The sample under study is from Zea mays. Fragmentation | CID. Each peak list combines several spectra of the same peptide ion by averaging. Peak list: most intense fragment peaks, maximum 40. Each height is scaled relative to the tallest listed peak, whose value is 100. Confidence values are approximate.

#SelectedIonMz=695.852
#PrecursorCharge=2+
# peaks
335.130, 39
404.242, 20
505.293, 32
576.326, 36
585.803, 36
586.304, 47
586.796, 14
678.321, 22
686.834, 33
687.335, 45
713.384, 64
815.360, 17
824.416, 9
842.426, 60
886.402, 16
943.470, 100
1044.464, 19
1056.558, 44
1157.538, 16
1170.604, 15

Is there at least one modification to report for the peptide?
No, there is none to report.

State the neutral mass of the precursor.
The neutral mass is 1389.689 Da, from (m/z − 1.00728) × 2.

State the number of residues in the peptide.
13 residues.

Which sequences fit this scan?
{"GYNLTEHATGLSK": 0.99}

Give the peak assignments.
335.130 → b3
404.242 → y4
505.293 → y5
576.326 → y6
585.803 → y11^2+
586.304 → y11^2+ iso1
586.796 → y11^2+ iso2
686.834 → p-H2O^2+
687.335 → p-NH3^2+
713.384 → y7
815.360 → b7
824.416 → y8-H2O
842.426 → y8
886.402 → b8
943.470 → y9
1044.464 → b10
1056.558 → y10
1157.538 → b11
1170.604 → y11

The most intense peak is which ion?
m/z 943.470 = y9; the last 9 residues (TEHATGLSK), charge 1+.

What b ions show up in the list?
b3, b7, b8, b10 and b11.

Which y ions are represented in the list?
y4, y5, y6, y7, y8, y9, y10 and y11.